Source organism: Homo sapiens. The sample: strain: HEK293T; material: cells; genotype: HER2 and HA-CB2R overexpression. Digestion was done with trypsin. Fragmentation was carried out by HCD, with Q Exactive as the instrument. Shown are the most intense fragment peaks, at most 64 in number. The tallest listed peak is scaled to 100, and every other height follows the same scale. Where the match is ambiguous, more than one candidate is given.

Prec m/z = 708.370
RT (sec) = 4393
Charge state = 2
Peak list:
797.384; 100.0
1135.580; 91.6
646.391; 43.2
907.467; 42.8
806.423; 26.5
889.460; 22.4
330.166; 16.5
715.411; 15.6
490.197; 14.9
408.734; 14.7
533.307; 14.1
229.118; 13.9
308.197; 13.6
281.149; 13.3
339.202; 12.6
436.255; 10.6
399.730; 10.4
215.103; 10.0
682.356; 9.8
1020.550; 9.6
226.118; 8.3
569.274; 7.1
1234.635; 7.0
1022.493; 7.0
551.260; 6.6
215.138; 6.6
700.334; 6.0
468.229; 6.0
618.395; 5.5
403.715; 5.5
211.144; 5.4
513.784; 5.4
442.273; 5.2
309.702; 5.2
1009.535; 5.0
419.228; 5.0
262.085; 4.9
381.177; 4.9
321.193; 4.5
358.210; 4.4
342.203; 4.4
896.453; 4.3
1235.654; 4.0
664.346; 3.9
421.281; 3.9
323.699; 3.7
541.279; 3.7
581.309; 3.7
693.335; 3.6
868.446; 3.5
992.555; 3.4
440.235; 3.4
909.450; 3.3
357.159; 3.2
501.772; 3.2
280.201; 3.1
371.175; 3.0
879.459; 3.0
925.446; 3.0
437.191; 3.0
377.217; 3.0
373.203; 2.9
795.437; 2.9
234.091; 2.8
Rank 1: LPQPPIC[Carbamidomethyl]TIDVY [near certain]
Molecular formula: C65H102N14O19S; Explained intensity: 62%; Bond coverage: 9 of 11; Termini: one end was not made by the enzyme; Order taken from the database: L1-P2, V11-Y12
Interpreted peaks: [(211.144, "b2"), (215.103, "internal DV"), (215.138, "internal TI"), (226.118, "internal PQ"), (229.118, "internal ID"), (234.091, "internal C[Carbamidomethyl]T-CO"), (262.085, "internal C[Carbamidomethyl]T"), (281.149, "y2"), (308.197, "internal PPI"), (321.193, "b3-H2O"), (330.166, "internal TID"), (339.202, "b3"), (371.175, "internal PIC[Carbamidomethyl]"), (419.228, "b4-NH3"), (436.255, "b4"), (468.229, "internal PPIC[Carbamidomethyl]"), (490.197, "internal C[Carbamidomethyl]TID"), (533.307, "b5"), (569.274, "internal PPIC[Carbamidomethyl]T"), (618.395, "a6"), (646.391, "b6"), (682.356, "internal PPIC[Carbamidomethyl]TI"), (693.335, "internal PQPPIC[Carbamidomethyl]"), (700.334, "internal PIC[Carbamidomethyl]TID"), (806.423, "b7"), (889.460, "b8-H2O"), (907.467, "b8"), (992.555, "a9"), (1020.550, "b9"), (1135.580, "b10")]